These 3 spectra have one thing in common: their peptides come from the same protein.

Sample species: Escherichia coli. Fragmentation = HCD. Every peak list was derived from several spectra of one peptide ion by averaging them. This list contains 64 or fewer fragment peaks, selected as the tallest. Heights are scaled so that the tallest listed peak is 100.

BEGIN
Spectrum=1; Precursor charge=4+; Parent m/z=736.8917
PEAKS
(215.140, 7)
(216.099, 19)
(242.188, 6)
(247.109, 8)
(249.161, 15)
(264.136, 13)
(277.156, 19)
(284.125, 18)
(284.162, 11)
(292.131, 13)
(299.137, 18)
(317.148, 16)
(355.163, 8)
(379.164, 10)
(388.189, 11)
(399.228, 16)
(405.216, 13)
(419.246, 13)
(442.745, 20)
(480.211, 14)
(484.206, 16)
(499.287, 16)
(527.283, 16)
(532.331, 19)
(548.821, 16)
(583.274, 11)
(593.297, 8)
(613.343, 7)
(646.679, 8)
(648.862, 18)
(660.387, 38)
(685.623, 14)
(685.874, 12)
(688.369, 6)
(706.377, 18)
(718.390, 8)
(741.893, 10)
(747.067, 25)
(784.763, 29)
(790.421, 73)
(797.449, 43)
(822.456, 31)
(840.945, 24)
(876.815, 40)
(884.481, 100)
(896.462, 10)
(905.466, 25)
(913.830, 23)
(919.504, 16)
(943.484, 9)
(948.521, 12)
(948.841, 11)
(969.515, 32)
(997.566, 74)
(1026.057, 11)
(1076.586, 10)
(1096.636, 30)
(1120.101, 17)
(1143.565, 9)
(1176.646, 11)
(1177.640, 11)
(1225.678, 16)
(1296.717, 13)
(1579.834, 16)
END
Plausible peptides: {"TSQYLLSTLKETPADAEVISHQLMLR": "99%"}
Fragment ions:
ion	m/z
y3+	419.246
y4+	532.331
y5+	660.387
y6+	797.449
y6++	399.228
y7+	884.481
y7++	442.745
y8+	997.566
y8++	499.287
y9+	1096.636
y9++	548.821
y10+	1225.678
y10++	613.343
y11+	1296.717
y11++	648.862
y13++	741.893
y14+	1579.834
y14++	790.421
y14+++	527.283
y15++	840.945
y16++	905.466
y17++	969.515
y17+++	646.679
y18++	1026.057
y19++	1076.586
y20++	1120.101
y20+++	747.067
y21++	1176.646
y21+++	784.763
y22+++	822.456
y23+++	876.815
y24+++	919.504
b3+	317.148
b4+	480.211
b5+	593.297
b6+	706.377
y16-H2O++	896.462
b3-H2O+	299.137
b6-H2O+	688.369
int TL	215.140
int SQ	216.099
int LK	242.188
int YL-CO	249.161
int QY-CO	264.136
int YL	277.156
int PAD	284.125
int QY	292.131
int PADA	355.163
int SQY	379.164
int QYL	405.216
int PADAE	484.206
int PADAEV	583.274

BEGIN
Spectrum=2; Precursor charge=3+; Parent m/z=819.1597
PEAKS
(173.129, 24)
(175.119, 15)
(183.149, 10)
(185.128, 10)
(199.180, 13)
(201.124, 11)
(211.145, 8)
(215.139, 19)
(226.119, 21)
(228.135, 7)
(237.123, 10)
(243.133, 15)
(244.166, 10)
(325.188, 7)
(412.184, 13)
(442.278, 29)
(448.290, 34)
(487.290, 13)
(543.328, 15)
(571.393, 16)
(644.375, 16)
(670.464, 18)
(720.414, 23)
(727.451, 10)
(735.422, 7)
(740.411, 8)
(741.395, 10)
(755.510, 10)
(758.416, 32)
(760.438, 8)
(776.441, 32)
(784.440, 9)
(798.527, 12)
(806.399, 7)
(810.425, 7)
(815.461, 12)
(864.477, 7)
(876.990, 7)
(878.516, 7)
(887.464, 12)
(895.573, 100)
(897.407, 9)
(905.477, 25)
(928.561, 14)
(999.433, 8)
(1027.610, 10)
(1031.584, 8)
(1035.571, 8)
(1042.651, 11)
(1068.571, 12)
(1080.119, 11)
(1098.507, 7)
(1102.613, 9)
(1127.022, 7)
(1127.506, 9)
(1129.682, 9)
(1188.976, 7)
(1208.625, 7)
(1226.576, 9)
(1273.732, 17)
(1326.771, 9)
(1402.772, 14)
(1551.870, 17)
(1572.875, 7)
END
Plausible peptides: {"TVKTLLVKAVEGSSFPQVALLVR": "99%"}
Fragment ions:
ion	m/z
y1+	175.119
y5+	571.393
y6+	670.464
y7+	798.527
y8+	895.573
y8++	448.290
y9+	1042.651
y10+	1129.682
y12+	1273.732
y13+	1402.772
y15+	1572.875
b2+	201.124
b7+	755.510
a2+	173.129
int PQV	325.188

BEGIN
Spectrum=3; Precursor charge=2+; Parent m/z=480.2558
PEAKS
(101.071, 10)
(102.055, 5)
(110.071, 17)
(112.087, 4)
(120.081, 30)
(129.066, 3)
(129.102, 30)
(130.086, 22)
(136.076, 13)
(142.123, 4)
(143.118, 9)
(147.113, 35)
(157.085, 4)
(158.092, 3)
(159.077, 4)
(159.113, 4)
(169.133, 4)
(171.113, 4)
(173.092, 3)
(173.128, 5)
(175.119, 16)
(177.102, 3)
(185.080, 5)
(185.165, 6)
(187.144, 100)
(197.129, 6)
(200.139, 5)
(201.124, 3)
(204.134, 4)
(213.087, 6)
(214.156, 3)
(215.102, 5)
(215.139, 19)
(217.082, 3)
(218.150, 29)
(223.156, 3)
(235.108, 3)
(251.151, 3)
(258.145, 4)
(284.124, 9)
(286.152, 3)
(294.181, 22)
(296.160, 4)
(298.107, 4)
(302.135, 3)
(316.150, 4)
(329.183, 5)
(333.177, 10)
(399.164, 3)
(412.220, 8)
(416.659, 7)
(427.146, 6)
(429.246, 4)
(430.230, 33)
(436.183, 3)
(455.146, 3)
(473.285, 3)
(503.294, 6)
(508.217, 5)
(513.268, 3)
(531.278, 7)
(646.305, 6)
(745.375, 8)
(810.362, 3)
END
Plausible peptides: {"TLVDTPN(deam)AK": "99%"}
Fragment ions:
ion	m/z
y1+	147.113
y2+	218.150
y3+	333.177
y4+	430.230
y5+	531.278
y6+	646.305
y7+	745.375
b2+	215.139
y1-H2O+	129.102
y1-NH3+	130.086
y2-H2O+	200.139
y2-NH3+	201.124
y3-NH3+	316.150
y4-H2O+	412.220
y5-H2O+	513.268
b2-H2O+	197.129
a2+	187.144
int PN(deam)	213.087
int VD	215.102
int DT	217.082
int PN(deam)A	284.124

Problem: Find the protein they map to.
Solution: Proline--tRNA ligase (proS, P16659).

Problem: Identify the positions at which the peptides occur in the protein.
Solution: TSQYLLSTLKETPADAEVISHQLMLR (3-28), TLVDTPNAK (253-261), TVKTLLVKAVEGSSFPQVALLVR (277-299).

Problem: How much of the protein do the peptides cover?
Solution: That is 58 of 572 residues, so 10%.